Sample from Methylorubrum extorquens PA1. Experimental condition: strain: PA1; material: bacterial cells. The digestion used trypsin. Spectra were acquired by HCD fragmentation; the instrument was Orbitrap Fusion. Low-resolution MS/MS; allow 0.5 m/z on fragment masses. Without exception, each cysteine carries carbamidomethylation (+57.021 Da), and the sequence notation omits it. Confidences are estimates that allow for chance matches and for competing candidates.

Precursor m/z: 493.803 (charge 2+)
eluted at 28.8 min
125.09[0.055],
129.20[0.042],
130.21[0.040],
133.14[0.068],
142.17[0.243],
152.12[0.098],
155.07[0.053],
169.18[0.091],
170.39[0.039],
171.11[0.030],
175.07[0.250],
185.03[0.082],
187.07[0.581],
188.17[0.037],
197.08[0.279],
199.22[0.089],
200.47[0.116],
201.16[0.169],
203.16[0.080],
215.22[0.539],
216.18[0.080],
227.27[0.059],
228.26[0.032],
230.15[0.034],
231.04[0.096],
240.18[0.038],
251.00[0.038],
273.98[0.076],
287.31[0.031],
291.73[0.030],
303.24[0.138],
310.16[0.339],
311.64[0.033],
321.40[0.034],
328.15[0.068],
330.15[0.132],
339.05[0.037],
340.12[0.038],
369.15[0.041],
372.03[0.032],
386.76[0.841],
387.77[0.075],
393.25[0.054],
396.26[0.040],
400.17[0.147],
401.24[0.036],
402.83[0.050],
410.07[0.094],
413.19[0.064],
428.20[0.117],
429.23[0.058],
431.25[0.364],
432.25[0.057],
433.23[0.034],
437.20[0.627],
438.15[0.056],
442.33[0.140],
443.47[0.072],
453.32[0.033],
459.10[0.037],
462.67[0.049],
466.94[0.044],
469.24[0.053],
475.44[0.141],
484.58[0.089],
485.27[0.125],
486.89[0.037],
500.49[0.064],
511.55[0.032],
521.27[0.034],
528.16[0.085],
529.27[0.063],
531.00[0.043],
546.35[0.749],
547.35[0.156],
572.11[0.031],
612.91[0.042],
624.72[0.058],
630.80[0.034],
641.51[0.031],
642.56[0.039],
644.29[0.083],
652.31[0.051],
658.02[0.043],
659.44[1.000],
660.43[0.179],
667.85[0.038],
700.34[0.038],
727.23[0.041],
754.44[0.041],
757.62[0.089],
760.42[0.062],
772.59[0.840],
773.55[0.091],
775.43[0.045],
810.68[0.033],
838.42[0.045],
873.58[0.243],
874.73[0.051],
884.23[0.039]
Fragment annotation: 175.07 (y1 +R), 303.24 (y2 +K), 431.25 (y3 +Q), 546.35 (y4 +D), 659.44 (y5 +L), 330.15 (y5^2+), 772.59 (y6 +L), 386.76 (y6^2+), 873.58 (y7 +T), 437.20 (y7^2+), 215.22 (b2 +LT), 641.51 (y5-H2O), 197.08 (b2-H2O), 187.07 (a2), 432.25 (y3 isotope), 547.35 (y4 isotope), 660.43 (y5 isotope), 773.55 (y6 isotope), 874.73 (y7 isotope)
Ranking:
1. LTLLDQKR: confident, 99%
Mods: none
Chemical formula: C43H79N13O13
Matched intensity: 57%
Cleavages seen: 7 of 7
Organism: Methylorubrum extorquens
Observed mass: 985.591 Da